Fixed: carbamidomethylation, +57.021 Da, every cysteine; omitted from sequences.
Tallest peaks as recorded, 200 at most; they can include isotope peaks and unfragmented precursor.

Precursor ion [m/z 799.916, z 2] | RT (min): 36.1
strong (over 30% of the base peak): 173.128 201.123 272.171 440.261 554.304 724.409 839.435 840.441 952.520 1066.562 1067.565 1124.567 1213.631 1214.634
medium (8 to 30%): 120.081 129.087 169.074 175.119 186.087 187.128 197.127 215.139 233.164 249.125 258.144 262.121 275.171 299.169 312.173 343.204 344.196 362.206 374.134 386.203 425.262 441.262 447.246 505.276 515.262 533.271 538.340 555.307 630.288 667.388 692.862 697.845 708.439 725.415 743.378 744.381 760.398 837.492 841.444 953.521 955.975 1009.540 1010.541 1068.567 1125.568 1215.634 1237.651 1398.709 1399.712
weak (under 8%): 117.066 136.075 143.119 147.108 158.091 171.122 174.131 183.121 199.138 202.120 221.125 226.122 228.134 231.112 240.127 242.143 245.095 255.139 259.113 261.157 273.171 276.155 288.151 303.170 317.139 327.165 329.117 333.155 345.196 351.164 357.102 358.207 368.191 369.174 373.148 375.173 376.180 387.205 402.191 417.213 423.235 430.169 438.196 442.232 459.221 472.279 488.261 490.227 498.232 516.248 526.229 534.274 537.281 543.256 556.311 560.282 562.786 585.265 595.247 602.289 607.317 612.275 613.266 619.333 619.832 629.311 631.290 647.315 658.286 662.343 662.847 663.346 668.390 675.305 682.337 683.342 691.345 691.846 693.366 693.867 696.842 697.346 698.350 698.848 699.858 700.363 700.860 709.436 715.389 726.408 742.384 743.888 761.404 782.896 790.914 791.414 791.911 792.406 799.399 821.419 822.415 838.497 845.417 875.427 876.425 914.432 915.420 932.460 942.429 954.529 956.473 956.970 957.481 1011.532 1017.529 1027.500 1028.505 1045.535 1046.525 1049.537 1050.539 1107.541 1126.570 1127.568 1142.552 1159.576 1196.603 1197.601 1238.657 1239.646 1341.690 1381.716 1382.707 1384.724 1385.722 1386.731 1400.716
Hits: {"SLGQFNLDGINPAPR": 0.99}
Share of listed intensity explained: 67% | Cleavages seen: 13 of 14 | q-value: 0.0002 | Organism: Escherichia coli | Precursor neutral mass: 1597.817 Da
Assignments: y8 = 839.435; y4 = 440.261; y5 = 554.304; y10 = 1066.562; y7 = 724.409; y11 = 1213.631; a2 = 173.128; b2 = 201.123; y2 = 272.171; y9 = 952.520; y11 iso1 = 1214.634; y8 iso1 = 840.441; y10 iso1 = 1067.565; y7 iso1 = 725.415; int GQ = 186.087; imm. F = 120.081; y9 iso1 = 953.521; b4 = 386.203; y4 iso1 = 441.262; y5 iso1 = 555.307; y1 = 175.119; b7-NH3 = 743.378; b6-NH3 = 630.288; y13 = 1398.709; b5 = 533.271; y11 iso2 = 1215.634; y10 iso2 = 1068.567; y8 iso2 = 841.444; y13 iso1 = 1399.712; b3 = 258.144; b7 = 760.398; y6 = 667.388; y3 = 343.204; a5 = 505.276; b5-H2O = 515.262; int LGQ = 299.169; b7-NH3 iso1 = 744.381; int GQF = 333.155; b5-NH3 = 516.248; precursor-H2O++ iso1 = 791.414; y12-H2O++ = 662.343; y9 iso2 = 954.529; b6 = 647.315; b4-H2O = 368.191; y13 iso2 = 1400.716; b6-NH3 iso1 = 631.290; y13-NH3++ iso1 = 691.846; y10-NH3 = 1049.537; precursor-H2O++ iso2 = 791.911; a2 iso1 = 174.131; y13++ = 699.858; b4 iso1 = 387.205; a4 = 358.207; y13-NH3++ = 691.345; y11-NH3 = 1196.603; precursor-H2O++ = 790.914; b5 iso1 = 534.274; int FNLD = 490.227; b10 = 1045.535; y6 iso1 = 668.390; y5 iso2 = 556.311; y12-H2O++ iso1 = 662.847; b7-H2O = 742.384; b9-NH3 = 915.420; b10-NH3 = 1028.505; y13++ iso1 = 700.363; b8 = 875.427; y5-NH3 = 537.281; y12-H2O++ iso2 = 663.346; b4-NH3 = 369.174; b7 iso1 = 761.404; b9-H2O = 914.432; y8-NH3 = 822.415; y10-NH3 iso1 = 1050.539; y11-NH3 iso1 = 1197.601; b11 = 1159.576; precursor-H2O++ iso3 = 792.406; y13++ iso2 = 700.860; int NL = 228.134; y12 = 1341.690; a10 = 1017.529; y4-NH3 = 423.235; y8-H2O = 821.419; y11++ = 607.317; b8 iso1 = 876.425; y1-NH3 = 158.091; b11-NH3 = 1142.552

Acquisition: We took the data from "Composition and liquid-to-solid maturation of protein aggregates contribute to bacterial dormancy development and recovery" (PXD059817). This one is from Escherichia coli. The study examines how protein aggregation, especially of energy-related proteins, drives ATP depletion and dormancy in Escherichia coli, and how aggregates mature from liquid-like condensates to solid aggregates during the transition from persister to viable-but-nonculturable state. Insoluble protein aggregates were isolated from cultures and analysed by proteomics; only one run is deposited. The sample: material: cells; extract: insoluble protein aggregates (detergent-washed pellet). The peptides result from digestion with trypsin. Instrument used: Q Exactive HF.